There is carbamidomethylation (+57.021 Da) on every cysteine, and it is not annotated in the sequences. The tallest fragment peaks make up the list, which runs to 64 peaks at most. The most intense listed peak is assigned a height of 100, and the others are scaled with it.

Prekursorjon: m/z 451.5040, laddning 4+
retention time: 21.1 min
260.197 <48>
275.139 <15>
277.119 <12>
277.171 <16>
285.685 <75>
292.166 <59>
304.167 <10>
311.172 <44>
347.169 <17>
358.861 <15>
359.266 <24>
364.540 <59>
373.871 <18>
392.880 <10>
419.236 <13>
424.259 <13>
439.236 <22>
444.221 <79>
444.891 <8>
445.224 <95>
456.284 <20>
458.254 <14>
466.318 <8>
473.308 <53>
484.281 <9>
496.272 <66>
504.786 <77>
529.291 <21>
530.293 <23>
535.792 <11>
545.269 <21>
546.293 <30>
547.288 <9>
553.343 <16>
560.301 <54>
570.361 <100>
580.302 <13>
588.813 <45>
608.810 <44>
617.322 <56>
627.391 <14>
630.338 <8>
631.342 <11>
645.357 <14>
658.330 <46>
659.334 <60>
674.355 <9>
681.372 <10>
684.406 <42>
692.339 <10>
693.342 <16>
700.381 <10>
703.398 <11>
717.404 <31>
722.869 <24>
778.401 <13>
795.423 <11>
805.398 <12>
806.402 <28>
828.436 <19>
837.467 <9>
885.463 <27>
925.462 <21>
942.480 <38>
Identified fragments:
  260.197 y2+ +LK
  359.266 y3+ +V
  473.308 y4+ +N
  570.361 y5+ +P
  285.685 y5++
  684.406 y7+ +GG
  292.166 b2+ +YK
  439.236 b3+ +F
  837.467 b6+ +EIR
  419.236 b6++
  496.272 b8++ +PG
  560.301 b9++ +Q
  373.871 b9+++
  588.813 b10++ +G
  392.880 b10+++
  617.322 b11++ +G
  722.869 b13++ +PN
  456.284 y4-NH3+
  277.171 y5-NH3++
  275.139 b2-NH3+
  580.302 b10-NH3++
  608.810 b11-NH3++
  277.119 int(FE)
  311.172 int(PNV)
  424.259 int(PNVL)
Putative IDs:
  YKFEIRPGQGGPNVLK (99%)
Matched intensity: 49%
Bond coverage: 10 of 15
Taxon: Myxococcus xanthus
Observed mass: 1801.987 Da
Order not shown by the fragments: Y1-K2, E4-R6, P7-G8, L15-K16
Probably mixed in: RGPFAEFTPGDR [z=3] - y3+ 347.169, y4+ 444.221, b4+ 458.254, b5+ 529.291, y5+ 545.269, b6+ 658.330, y6+ 692.339, b7+ 805.398

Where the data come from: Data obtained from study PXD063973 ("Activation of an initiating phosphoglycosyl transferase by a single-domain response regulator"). Sample from Myxococcus xanthus DK 1622. Conditions of this sample: strain: DK1622 background; material: cells. Digestion was done with trypsin. The instrument in this experiment was Orbitrap Exploris 480; ions were fragmented by HCD.